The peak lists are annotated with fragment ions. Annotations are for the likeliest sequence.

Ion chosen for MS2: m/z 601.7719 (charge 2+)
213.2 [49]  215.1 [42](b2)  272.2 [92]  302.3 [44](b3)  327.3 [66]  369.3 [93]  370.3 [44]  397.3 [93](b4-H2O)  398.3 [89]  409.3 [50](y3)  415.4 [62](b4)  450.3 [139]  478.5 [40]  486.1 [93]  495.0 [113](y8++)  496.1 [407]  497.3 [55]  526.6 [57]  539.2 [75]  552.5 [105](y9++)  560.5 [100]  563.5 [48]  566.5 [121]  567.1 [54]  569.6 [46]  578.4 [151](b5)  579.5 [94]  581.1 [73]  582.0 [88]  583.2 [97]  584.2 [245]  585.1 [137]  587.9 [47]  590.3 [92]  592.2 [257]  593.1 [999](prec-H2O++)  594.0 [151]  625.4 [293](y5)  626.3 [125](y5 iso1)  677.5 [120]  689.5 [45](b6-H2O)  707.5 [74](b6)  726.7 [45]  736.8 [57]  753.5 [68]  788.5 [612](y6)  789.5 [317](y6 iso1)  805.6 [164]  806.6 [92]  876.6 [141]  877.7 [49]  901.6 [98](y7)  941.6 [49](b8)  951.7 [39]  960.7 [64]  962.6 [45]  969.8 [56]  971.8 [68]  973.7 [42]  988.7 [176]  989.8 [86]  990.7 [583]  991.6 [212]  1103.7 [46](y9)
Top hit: VDSLYESM[+15.9949]SR
Confidence: 99%
Next best: -
Elemental formula: C49H79N13O20S | Theoretical neutral mass: 1201.5285 Da | Explained intensity: 40% | Order taken from the database: S9-R10

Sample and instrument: Species sampled: Selaginella moellendorffii. Sample conditions: run type: fraction series; material: green tissue; extract: native protein extract, size exclusion chromatography; fraction: SEC fraction 04. Proteins were subjected to digestion with trypsin. Measurements were performed with Orbitrap Fusion Lumos as the instrument. MS2 resolution: low (0.5 m/z tolerance).